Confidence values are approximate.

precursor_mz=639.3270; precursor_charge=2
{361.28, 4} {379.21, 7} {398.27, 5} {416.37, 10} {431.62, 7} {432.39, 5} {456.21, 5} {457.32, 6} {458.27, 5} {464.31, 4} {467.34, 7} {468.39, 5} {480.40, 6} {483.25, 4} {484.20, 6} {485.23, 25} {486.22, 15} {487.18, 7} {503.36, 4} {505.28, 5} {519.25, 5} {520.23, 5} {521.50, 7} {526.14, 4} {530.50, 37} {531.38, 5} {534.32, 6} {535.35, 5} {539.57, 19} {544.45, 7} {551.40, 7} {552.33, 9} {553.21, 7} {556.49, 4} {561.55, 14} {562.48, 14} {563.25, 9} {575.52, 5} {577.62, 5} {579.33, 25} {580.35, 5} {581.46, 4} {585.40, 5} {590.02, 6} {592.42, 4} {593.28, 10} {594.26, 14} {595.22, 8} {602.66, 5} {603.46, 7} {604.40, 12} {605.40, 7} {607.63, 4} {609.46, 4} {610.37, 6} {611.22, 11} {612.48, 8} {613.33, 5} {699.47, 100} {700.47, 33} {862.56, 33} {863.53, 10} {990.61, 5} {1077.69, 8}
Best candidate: VTSQYPADAVAR
Confidence in the match: 0.99
Next best: none
Modifications: none; Chemical formula: C55H88N16O19; Theoretical neutral mass: 1276.6412 Da; Matched intensity: 46%; Protein: Alanine aminotransferase (TCDM_05026, V5BJS7); Protein's organism: Trypanosoma cruzi; Residues the ladder does not order: V1-T2, P6-A7, D8-R12
Assigned peaks: 416.37 y4 or b4, 530.50 y10-H2O++, 531.38 y5, 539.57 y10++, 551.40 a5, 579.33 b5, 580.35 b5 iso1, 585.40 y6-NH3, 699.47 y7, 700.47 y7 iso1, 862.56 y8, 863.53 y8 iso1, 990.61 y9, 1077.69 y10

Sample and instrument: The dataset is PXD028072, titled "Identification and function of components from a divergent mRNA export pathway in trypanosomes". Sample from Trypanosoma cruzi Dm28c. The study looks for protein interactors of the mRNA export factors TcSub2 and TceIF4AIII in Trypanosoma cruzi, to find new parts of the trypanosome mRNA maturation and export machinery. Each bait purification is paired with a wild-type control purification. Proteolytic enzyme: trypsin. MS used: LTQ Orbitrap XL ETD. Expect fragment mass errors of up to 0.5 m/z.